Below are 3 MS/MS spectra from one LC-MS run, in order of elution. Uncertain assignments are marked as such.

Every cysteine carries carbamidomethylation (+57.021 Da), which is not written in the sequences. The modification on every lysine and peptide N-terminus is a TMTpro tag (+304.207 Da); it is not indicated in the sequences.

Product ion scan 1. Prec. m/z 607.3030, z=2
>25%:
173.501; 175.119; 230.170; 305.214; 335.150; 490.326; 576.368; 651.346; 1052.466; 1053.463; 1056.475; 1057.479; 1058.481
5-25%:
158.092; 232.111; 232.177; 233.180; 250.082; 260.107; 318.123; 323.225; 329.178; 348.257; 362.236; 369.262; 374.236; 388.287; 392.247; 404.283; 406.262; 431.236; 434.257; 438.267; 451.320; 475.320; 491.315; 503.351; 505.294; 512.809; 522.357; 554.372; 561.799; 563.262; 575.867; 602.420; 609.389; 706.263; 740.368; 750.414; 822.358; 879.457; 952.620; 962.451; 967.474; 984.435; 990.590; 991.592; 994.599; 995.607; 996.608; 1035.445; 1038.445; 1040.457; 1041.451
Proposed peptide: SVCVECR
Assignment confidence: highly likely
Formula: C42[13C]7H85N13[15N]2O16S2
Bonds covered: 6 of 6
Protein's organism: Rattus norvegicus
Annotation: 175.119 y1 +R | 335.150 y2 +C | 563.262 y4 +VE | 822.358 y6 +VC | 392.247 b1 +S | 491.315 b2 +V | 651.346 b3 +C | 750.414 b4 +V | 879.457 b5 +E | 158.092 y1-NH3 | 318.123 y2-NH3 | 706.263 y5-NH3 | 305.214 tag ion

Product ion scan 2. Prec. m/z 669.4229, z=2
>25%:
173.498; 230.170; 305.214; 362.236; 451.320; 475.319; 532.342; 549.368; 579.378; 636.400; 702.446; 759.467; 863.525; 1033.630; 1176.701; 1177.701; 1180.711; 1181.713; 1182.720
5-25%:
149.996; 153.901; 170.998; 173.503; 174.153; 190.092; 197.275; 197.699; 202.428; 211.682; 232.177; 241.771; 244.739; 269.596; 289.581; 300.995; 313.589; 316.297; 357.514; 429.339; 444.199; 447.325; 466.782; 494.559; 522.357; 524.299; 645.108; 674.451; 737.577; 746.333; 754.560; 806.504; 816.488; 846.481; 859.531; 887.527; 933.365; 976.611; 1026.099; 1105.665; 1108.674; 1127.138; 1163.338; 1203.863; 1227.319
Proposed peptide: GILNGQK
Assignment confidence: less likely
Annotation: 451.320 y1 +K | 579.378 y2 +Q | 636.400 y3 +G | 863.525 y5 +LN | 976.611 y6 +I | 362.236 b1 +G | 475.319 b2 +I | 702.446 b4 +LN | 759.467 b5 +G | 887.527 b6 +Q | 447.325 a2 | 674.451 a4 | 859.531 a6 | 305.214 tag ion

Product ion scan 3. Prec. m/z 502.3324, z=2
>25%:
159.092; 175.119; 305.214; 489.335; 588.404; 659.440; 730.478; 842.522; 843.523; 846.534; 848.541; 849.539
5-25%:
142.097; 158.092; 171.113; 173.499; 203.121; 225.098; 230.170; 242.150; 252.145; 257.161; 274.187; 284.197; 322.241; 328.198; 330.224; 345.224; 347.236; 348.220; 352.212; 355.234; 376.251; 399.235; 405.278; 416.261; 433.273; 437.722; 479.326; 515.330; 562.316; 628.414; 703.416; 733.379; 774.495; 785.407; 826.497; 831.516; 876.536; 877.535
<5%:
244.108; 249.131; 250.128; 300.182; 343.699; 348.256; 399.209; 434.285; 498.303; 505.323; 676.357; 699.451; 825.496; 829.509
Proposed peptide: ALVAAVR
Assignment confidence: highly likely
Formula: C39[13C]7H83N11[15N]2O11
Bonds covered: 6 of 6
Protein's organism: Rattus norvegicus
Annotation: 175.119 y1 +R | 274.187 y2 +V | 345.224 y3 +A | 416.261 y4 +A | 515.330 y5 +V | 628.414 y6 +L | 376.251 b1 +A | 489.335 b2 +L | 588.404 b3 +V | 659.440 b4 +A | 730.478 b5 +A | 158.092 y1-NH3 | 257.161 y2-NH3 | 328.198 y3-NH3 | 399.235 y4-NH3 | 498.303 y5-NH3 | 348.256 a1 | 242.150 int VAA | 284.197 int LVA | 355.234 int LVAA | 305.214 tag ion

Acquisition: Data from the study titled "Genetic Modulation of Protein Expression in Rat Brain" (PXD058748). Organism of origin: Rattus norvegicus. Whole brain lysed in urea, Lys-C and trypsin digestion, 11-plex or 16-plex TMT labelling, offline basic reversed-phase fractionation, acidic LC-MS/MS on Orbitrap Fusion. Experimental condition: material: whole brain. Proteins were digested with trypsin. MS instrument: Orbitrap Fusion | fragmentation: HCD.